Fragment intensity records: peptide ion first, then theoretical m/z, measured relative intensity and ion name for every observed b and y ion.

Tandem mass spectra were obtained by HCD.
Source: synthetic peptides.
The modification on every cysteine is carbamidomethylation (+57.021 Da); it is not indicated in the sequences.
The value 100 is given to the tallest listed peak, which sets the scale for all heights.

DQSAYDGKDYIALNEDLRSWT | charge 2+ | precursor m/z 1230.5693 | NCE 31
1. 244.093/46 b_2
2. 331.125/23 b_3
3. 402.162/26 b_4
4. 549.278/16 y_4
5. 565.225/12 b_5
6. 662.362/98 y_5
7. 680.252/18 b_6
8. 777.389/22 y_6
9. 862.436/5 y_14^2
10. 865.369/7 b_8
11. 890.947/18 y_15^2
12. 906.432/17 y_7
13. 948.460/9 y_16^2
14. 980.396/32 b_9
15. 1020.474/54 y_8
16. 1029.992/9 y_17^2
17. 1034.484/8 b_18^2
18. 1065.510/6 y_18^2
19. 1078.000/4 b_19^2
20. 1109.027/11 y_19^2
21. 1133.559/45 y_9
22. 1143.459/15 b_10
23. 1171.040/5 b_20^2
24. 1173.056/12 y_20^2
25. 1204.596/100 y_10
26. 1256.543/19 b_11
27. 1317.680/28 y_11
28. 1327.580/9 b_12
29. 1440.664/5 b_13
30. 1480.743/28 y_12
31. 1595.770/31 y_13
32. 1780.886/13 y_15
33. 1895.913/5 y_16

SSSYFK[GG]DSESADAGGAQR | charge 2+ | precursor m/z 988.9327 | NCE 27
1. 175.071/2 b_2
2. 175.119/6 y_1
3. 262.103/4 b_3
4. 303.178/6 y_2
5. 374.215/5 y_3
6. 425.167/10 b_4
7. 431.236/9 y_4
8. 488.258/26 y_5
9. 559.295/37 y_6
10. 572.235/8 b_5
11. 674.322/24 y_7
12. 703.319/26 y_13^2
13. 745.359/17 y_8
14. 776.853/51 y_14^2
15. 814.373/30 b_6
16. 832.391/50 y_9
17. 858.385/22 y_15^2
18. 901.901/22 y_16^2
19. 929.400/17 b_7
20. 945.417/4 y_17^2
21. 961.433/26 y_10
22. 1016.432/5 b_8
23. 1048.465/54 y_11
24. 1145.475/17 b_9
25. 1163.492/100 y_12
26. 1232.507/4 b_10
27. 1303.544/6 b_11
28. 1405.630/48 y_13
29. 1418.571/7 b_12
30. 1489.608/5 b_13
31. 1552.699/17 y_14
32. 1674.688/2 b_16

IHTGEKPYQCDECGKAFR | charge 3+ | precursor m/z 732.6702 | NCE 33
1. 175.119/23 y_1
2. 251.150/100 b_2
3. 322.187/6 y_2
4. 352.198/10 b_3
5. 369.689/3 y_6^2
6. 393.224/15 y_3
7. 434.211/3 y_7^2
8. 491.724/2 y_8^2
9. 521.319/4 y_4
10. 538.262/3 b_5
11. 571.740/4 y_9^2
12. 578.341/15 y_5
13. 666.357/2 b_6
14. 738.372/17 y_6
15. 765.827/24 y_12^2
16. 829.874/11 y_13^2
17. 867.414/21 y_7
18. 894.396/2 y_14^2
19. 922.906/5 y_15^2
20. 973.430/18 y_16^2
21. 982.441/15 y_8
22. 1041.960/2 y_17^2
23. 1142.472/21 y_9
24. 1270.530/8 y_10
25. 1433.594/4 y_11
26. 1530.646/26 y_12

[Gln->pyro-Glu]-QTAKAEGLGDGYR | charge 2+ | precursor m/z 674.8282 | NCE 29
1. 175.119/14 y_1
2. 338.182/2 y_2
3. 395.204/86 y_3
4. 412.219/17 b_4
5. 483.256/56 b_5
6. 510.231/8 y_4
7. 533.270/35 y_10^2
8. 567.252/45 y_5
9. 568.788/16 y_11^2
10. 612.299/34 b_6
11. 619.312/2 y_12^2
12. 669.320/5 b_7
13. 680.336/14 y_6
14. 737.358/86 y_7
15. 782.404/7 b_8
16. 866.400/74 y_8
17. 937.437/100 y_9
18. 954.453/20 b_10
19. 1065.532/4 y_10
20. 1174.537/2 b_12

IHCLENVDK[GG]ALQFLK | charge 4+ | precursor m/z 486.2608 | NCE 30
1. 147.113/73 y_1
2. 204.136/6 y_3^2
3. 251.150/65 b_2
4. 260.197/43 y_2
5. 268.166/6 y_4^2
6. 324.708/4 y_5^2
7. 327.157/19 b_5^2
8. 384.179/21 b_6^2
9. 407.265/89 y_3
10. 411.181/100 b_3
11. 433.713/7 b_7^2
12. 481.295/38 y_7^2
13. 524.265/69 b_4
14. 535.324/90 y_4
15. 538.809/49 y_8^2
16. 588.343/25 y_9^2
17. 612.296/6 b_9^2
18. 645.364/11 y_10^2
19. 647.814/13 b_10^2
20. 648.408/70 y_5
21. 653.308/62 b_5
22. 719.445/93 y_6
23. 767.350/78 b_6
24. 866.419/17 b_7
25. 961.583/8 y_7
26. 981.446/17 b_8
27. 1076.610/26 y_8

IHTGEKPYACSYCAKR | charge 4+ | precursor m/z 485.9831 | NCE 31
1. 175.119/30 y_1
2. 251.150/96 b_2
3. 255.141/4 b_7^3
4. 267.644/14 y_4^2
5. 303.214/10 y_2
6. 349.176/8 y_5^2
7. 352.198/10 b_3
8. 374.251/30 y_3
9. 392.692/10 y_6^2
10. 425.858/49 y_10^3
11. 468.557/9 y_11^3
12. 472.707/31 y_7^2
13. 499.259/6 b_9^2
14. 508.226/44 y_8^2
15. 530.578/17 y_13^3
16. 534.282/75 y_4
17. 538.262/9 b_5
18. 564.261/100 y_14^3
19. 589.758/41 y_9^2
20. 609.947/12 y_15^3
21. 622.790/13 b_11^2
22. 638.284/88 y_10^2
23. 666.357/5 b_6
24. 697.345/31 y_5
25. 702.332/13 y_11^2
26. 766.853/8 y_12^2
27. 784.377/42 y_6
28. 795.364/21 y_13^2
29. 944.408/24 y_7
30. 1015.445/18 y_8
31. 1275.561/4 y_10

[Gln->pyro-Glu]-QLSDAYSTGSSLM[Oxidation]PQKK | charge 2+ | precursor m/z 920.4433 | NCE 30
1. 147.113/6 y_1
2. 225.123/6 b_2
3. 275.208/9 y_2
4. 312.155/6 b_3
5. 403.266/2 y_3
6. 427.182/93 b_4
7. 496.266/1 y_9^2
8. 498.219/100 b_5
9. 500.319/68 y_4
10. 546.790/3 y_10^2
11. 590.306/10 y_11^2
12. 647.354/9 y_5
13. 661.283/19 b_6
14. 671.837/11 y_12^2
15. 707.356/13 y_13^2
16. 748.315/8 b_7
17. 760.439/4 y_6
18. 764.869/3 y_14^2
19. 808.385/3 y_15^2
20. 847.471/8 y_7
21. 906.384/1 b_9
22. 934.503/7 y_8
23. 991.524/26 y_9
24. 993.416/2 b_10
25. 1092.572/20 y_10
26. 1179.604/37 y_11
27. 1342.667/12 y_12
28. 1413.704/2 y_13

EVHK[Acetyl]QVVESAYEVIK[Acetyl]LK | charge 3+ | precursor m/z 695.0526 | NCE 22
1. 147.113/30 y_1
2. 229.118/19 b_2
3. 260.197/12 y_2
4. 430.302/15 y_3
5. 467.784/37 y_7^2
6. 496.264/22 b_8^2
7. 539.780/36 b_9^2
8. 543.386/38 y_4
9. 575.299/22 b_10^2
10. 642.455/59 y_5
11. 656.830/18 b_11^2
12. 721.352/51 b_12^2
13. 763.410/21 b_6
14. 770.886/38 b_13^2
15. 771.497/59 y_6
16. 862.478/18 b_7
17. 934.561/100 y_7
18. 991.521/17 b_8
19. 1005.598/16 y_8
20. 1092.630/37 y_9
21. 1221.672/15 y_10

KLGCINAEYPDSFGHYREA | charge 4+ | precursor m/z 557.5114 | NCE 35
1. 242.186/5 b_2
2. 299.208/2 b_3
3. 338.164/4 y_5^2
4. 343.686/4 b_6^2
5. 366.675/4 y_6^2
6. 375.199/6 y_3
7. 379.205/6 b_7^2
8. 393.512/22 y_10^3
9. 440.209/4 y_7^2
10. 447.867/2 y_11^3
11. 459.238/18 b_4
12. 483.725/20 y_8^2
13. 538.262/13 y_4
14. 541.239/18 y_9^2
15. 572.323/10 b_5
16. 589.765/100 y_10^2
17. 590.269/61 y_15^3
18. 671.297/26 y_11^2
19. 675.321/8 y_5
20. 686.365/9 b_6
21. 732.342/19 y_6
22. 735.818/2 y_12^2
23. 757.403/10 b_7
24. 879.411/5 y_7
25. 886.445/10 b_8
26. 966.443/10 y_8
27. 1081.470/7 y_9
28. 1178.522/6 y_10

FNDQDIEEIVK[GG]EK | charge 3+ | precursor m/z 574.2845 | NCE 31
1. 147.113/6 y_1
2. 262.119/12 b_2
3. 276.155/13 y_2
4. 309.184/5 y_4^2
5. 365.727/5 y_5^2
6. 377.146/8 b_3
7. 505.204/6 b_4
8. 518.293/71 y_3
9. 617.362/100 y_4
10. 620.231/44 b_5
11. 730.446/39 y_5
12. 733.315/16 b_6
13. 787.389/3 y_12^2
14. 859.488/38 y_6
15. 862.358/11 b_7
16. 988.531/23 y_7
17. 991.400/17 b_8
18. 1101.615/3 y_8
19. 1216.642/3 y_9

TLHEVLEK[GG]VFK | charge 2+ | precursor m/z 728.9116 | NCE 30
1. 147.113/10 y_1
2. 215.139/3 b_2
3. 294.181/13 y_2
4. 352.198/21 b_3
5. 393.250/4 y_3
6. 481.241/16 b_4
7. 532.790/2 b_8^2
8. 580.309/12 b_5
9. 621.846/100 y_9^2
10. 635.388/6 y_4
11. 678.388/4 y_10^2
12. 693.393/6 b_6
13. 764.430/7 y_5
14. 822.436/6 b_7
15. 877.514/19 y_6
16. 976.583/26 y_7
17. 1064.573/3 b_8
18. 1105.625/28 y_8
19. 1163.642/4 b_9
20. 1242.684/6 y_9
21. 1310.710/2 b_10

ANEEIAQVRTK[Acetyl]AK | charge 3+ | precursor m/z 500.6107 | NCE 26
1. 147.113/2 y_1
2. 186.087/22 b_2
3. 218.150/1 y_2
4. 315.130/5 b_3
5. 372.740/2 y_6^2
6. 436.769/8 y_7^2
7. 444.173/3 b_4
8. 472.288/73 y_8^2
9. 528.830/88 y_9^2
10. 593.351/59 y_10^2
11. 657.872/100 y_11^2
12. 714.894/11 y_12^2
13. 744.473/1 y_6
14. 872.531/1 y_7
15. 943.568/1 y_8

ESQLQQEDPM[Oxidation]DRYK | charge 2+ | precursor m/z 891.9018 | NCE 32
1. 147.113/3 y_1
2. 217.082/3 b_2
3. 310.176/3 y_2
4. 345.140/41 b_3
5. 458.225/21 b_4
6. 466.277/26 y_3
7. 581.304/6 y_4
8. 586.283/8 b_5
9. 663.293/6 y_10^2
10. 714.342/8 b_6
11. 719.835/9 y_11^2
12. 783.865/3 y_12^2
13. 825.392/100 y_6
14. 827.380/10 y_13^2
15. 940.419/17 y_7
16. 958.411/6 b_8
17. 1069.462/19 y_8
18. 1197.521/26 y_9
19. 1325.579/23 y_10
20. 1438.663/8 y_11